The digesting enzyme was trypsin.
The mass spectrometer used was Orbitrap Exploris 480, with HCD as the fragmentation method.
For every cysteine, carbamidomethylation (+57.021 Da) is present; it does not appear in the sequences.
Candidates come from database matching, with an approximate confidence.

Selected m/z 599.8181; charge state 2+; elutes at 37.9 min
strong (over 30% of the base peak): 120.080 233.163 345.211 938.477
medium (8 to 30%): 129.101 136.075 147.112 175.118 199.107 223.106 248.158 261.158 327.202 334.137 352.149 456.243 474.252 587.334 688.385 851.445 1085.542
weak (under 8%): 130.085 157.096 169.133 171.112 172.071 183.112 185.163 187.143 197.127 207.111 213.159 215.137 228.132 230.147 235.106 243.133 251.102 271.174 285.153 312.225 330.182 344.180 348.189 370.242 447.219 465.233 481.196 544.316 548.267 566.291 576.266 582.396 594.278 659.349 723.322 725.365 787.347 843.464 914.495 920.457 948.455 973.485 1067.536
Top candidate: IFSYTLEPTK
P(correct): 99%
Could also be: none found
Monoisotopic mass: 1197.6281 Da
Mass error: -5.4 ppm
Explained intensity: 83%
Precursor neutral mass: 1197.622 Da
Residues the ladder does not order: none
Fragment annotation: y1 (147.112), y2 (248.158), y3 (345.211), y4 (474.252), y5 (587.334), y6 (688.385), y7 (851.445), y8 (938.477), y9 (1085.542), b2 (261.158), b3 (348.189), y1-H2O (129.101), y1-NH3 (130.085), y2-H2O (230.147), y3-H2O (327.202), y4-H2O (456.243), y9-H2O (1067.536), b3-H2O (330.182), a2 (233.163), internal PT-CO (171.112), internal TL-CO (187.143), internal TL-H2O (197.127), internal PT (199.107), internal FS-CO (207.111), internal TL (215.137), internal SY-CO (223.106), internal FS (235.106), internal LE (243.133), internal SY (251.102), internal SYT-H2O (334.137), internal TLE (344.180), internal SYT (352.149), internal SYTL (465.233), imm(F) (120.080), imm(Y) (136.075)